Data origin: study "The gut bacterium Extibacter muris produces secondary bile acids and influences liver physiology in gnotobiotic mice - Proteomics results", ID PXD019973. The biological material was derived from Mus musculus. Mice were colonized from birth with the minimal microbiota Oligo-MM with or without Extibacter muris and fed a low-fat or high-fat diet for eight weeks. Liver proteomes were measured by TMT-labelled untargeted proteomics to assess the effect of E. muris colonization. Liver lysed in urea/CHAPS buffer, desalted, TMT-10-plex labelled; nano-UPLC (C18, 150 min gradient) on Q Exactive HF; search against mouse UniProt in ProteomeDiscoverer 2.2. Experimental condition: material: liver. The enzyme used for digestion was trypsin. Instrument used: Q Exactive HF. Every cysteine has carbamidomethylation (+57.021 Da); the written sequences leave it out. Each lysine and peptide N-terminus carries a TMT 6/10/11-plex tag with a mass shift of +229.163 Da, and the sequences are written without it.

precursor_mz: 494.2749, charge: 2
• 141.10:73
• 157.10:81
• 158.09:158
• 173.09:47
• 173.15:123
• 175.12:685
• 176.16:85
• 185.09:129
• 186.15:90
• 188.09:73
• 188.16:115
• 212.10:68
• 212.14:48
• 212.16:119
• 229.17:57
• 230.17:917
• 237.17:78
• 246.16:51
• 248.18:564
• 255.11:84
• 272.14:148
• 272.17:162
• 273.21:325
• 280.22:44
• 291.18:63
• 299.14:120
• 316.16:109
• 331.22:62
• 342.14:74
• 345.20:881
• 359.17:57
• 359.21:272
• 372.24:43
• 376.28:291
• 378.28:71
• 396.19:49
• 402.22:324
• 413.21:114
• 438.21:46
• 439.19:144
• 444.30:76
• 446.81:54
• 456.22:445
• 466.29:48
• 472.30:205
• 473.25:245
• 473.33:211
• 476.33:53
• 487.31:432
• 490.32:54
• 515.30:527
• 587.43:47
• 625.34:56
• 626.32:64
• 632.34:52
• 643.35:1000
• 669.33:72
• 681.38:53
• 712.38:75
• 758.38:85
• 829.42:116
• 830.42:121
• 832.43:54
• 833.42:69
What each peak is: 175.12 y1, 473.25 y4, 643.35 y6, 345.20 b1, 402.22 b2, 515.30 b3, 158.09 y1-NH3, 272.14 y2-NH3, 359.17 y3-NH3, 456.22 y4-NH3, 625.34 y6-H2O, 626.32 y6-NH3, 681.38 b5-H2O, 487.31 a3, 157.10 internal PS-CO, 185.09 internal PS, 299.14 internal PSN, 230.17 intact tag
Proposed peptide: N[+0.9840]GIPSNR (confidence 0.90)
Mass error: +0.5 ppm | Explained intensity: 56% | Cleavages seen: 4 of 6 | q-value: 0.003 | Measured neutral mass: 986.535 Da